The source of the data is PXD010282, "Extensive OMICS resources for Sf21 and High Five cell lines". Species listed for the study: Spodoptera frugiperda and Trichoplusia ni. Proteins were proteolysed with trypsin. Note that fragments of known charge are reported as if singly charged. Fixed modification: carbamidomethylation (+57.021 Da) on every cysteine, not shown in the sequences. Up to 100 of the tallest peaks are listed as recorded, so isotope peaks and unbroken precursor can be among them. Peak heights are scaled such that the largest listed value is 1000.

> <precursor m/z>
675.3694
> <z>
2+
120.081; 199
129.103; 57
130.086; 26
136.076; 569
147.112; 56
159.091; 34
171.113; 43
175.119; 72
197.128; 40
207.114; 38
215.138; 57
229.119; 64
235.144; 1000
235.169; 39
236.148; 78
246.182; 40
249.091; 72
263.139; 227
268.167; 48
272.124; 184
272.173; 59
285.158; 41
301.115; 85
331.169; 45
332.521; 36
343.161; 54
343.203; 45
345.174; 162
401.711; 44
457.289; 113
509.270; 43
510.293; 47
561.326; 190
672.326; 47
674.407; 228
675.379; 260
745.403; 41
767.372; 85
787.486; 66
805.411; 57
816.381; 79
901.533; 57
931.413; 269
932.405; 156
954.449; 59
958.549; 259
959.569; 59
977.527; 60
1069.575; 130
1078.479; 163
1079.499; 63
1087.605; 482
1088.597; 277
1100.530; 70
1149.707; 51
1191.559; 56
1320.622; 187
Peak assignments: 147.112 (y1); 246.182 (y2); 561.326 (y5); 787.486 (y7); 901.533 (y8); 958.549 (y9); 1087.605 (y10); 263.139 (b2); 129.103 (y1-18); 130.086 (y1-17); 1069.575 (y10-18); 235.144 (a2); 229.119 (internal VE); 285.158 (internal GNI); 301.115 (internal EGN); 136.076 (imm(Y)); 236.148 (a2 isotope)
Best hit: YVEGNIISEVVK (firm, 99%)
Modifications: none | Theoretical neutral mass: 1348.7238 Da | Intensity explained: 48% | Cleavages seen: 7 of 11 | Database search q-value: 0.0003 | Measured neutral mass: 1348.724 Da